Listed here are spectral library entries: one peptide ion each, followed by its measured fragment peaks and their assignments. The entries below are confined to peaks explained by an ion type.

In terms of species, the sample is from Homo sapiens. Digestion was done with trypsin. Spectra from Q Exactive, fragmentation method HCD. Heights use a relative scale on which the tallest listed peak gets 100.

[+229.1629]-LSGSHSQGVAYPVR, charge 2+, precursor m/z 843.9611
110.072, 14 = H immonium;
112.087, 5 = R-NH3 immonium;
136.076, 2 = Y immonium;
158.093, 5 = y1-NH3;
169.134, 12 = internal PV-CO;
175.119, 43 = y1;
197.129, 7 = internal PV;
225.099, 2 = internal SH;
230.171, 100 = intact tag;
257.162, 5 = y2-NH3;
315.260, 27 = a1;
343.255, 30 = b1;
354.214, 29 = y3-NH3;
369.153, 2 = internal SGSH;
371.240, 26 = y3;
402.292, 2 = a2;
430.286, 14 = b2;
454.745, 7 = b7-H2O++;
463.748, 8 = b7++;
483.255, 6 = b8-H2O++;
487.310, 10 = b3;
492.260, 37 = b8++;
517.278, 5 = y4-NH3;
534.306, 12 = y4;
541.794, 15 = b9++;
546.345, 12 = a4;
574.341, 20 = b4;
577.313, 18 = b10++;
605.342, 10 = y5;
683.407, 11 = a5;
704.407, 2 = y6;
711.399, 16 = b5;
761.430, 11 = y7;
798.437, 9 = b6;
834.956, 15 = precursor-H2O++;
889.488, 8 = y8;
898.497, 4 = a7;
926.492, 8 = b7;
976.524, 22 = y9;
983.507, 11 = b8;
1054.591, 8 = a9;
1082.582, 13 = b9;
1113.581, 13 = y10;
1153.617, 18 = b10;
1200.604, 6 = y11;
1257.630, 14 = y12;
1288.692, 3 = a11;
1316.686, 12 = b11;
1326.659, 2 = y13-H2O;
1327.647, 5 = y13-NH3;
1344.669, 44 = y13
How sure: firm